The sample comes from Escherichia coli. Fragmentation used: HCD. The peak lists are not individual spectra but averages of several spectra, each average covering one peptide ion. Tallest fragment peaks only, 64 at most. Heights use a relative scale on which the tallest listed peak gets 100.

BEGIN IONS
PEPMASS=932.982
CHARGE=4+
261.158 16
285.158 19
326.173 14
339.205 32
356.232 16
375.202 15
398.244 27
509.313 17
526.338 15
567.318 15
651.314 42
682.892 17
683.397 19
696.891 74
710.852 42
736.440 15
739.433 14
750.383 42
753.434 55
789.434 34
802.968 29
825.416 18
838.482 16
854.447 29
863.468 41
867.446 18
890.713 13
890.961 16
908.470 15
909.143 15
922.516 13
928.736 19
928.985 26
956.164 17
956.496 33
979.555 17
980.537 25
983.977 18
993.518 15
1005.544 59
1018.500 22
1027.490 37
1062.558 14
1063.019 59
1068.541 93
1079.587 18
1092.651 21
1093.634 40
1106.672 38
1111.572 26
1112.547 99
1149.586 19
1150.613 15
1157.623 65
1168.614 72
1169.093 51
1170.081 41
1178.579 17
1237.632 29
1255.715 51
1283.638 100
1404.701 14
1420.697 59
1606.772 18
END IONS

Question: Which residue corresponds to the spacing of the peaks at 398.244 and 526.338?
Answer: The gap comes to 128.094. The residue that fits is lysine (K), residue mass 128.095.

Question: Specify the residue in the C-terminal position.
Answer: The residue is arginine (R).

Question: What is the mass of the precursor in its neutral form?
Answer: Result 3727.899 Da; calc: (m/z − 1.00728) × 4.

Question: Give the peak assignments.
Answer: 375.202 -> y3, 651.314 -> y5, 750.383 -> y6, 863.468 -> y7, 1005.544 -> y9, 1168.614 -> y10, 1283.638 -> y11, 1420.697 -> y12, 710.852 -> y12^2, 1606.772 -> y13, 983.977 -> y17^2, 1027.490 -> y18^2, 1063.019 -> y19^2, 1112.547 -> y20^2, 1169.093 -> y21^2, 825.416 -> y22^3, 1068.541 -> y29^3, 398.244 -> b4, 526.338 -> b5, 1092.651 -> b11, 1255.715 -> b12, 696.891 -> b13^2, 753.434 -> b14^2, 802.968 -> b15^2, 838.482 -> b16^2, 854.447 -> b24^3, 956.164 -> b27^3, 509.313 -> b5-NH3, 928.736 -> precursor-NH3^4, 326.173 -> int. PEV, 356.232 -> int. LNK, 567.318 -> int. PEVAGL, 928.985 -> precursor-NH3^4 M+1, 956.496 -> b27^3 M+1

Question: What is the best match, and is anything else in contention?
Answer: VALNKPEVAGLYHLVASGTTTWHDYAALVFEEAR
Probability correct: 0.99

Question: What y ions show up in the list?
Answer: y3, y5, y6, y7, y9, y10, y11, y12, y13, y17, y18, y19, y20, y21, y22 and y29.

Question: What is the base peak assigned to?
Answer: The peak at m/z 1283.638 is the ion y11, which here means the last 11 residues (DYAALVFEEAR), charge 1+.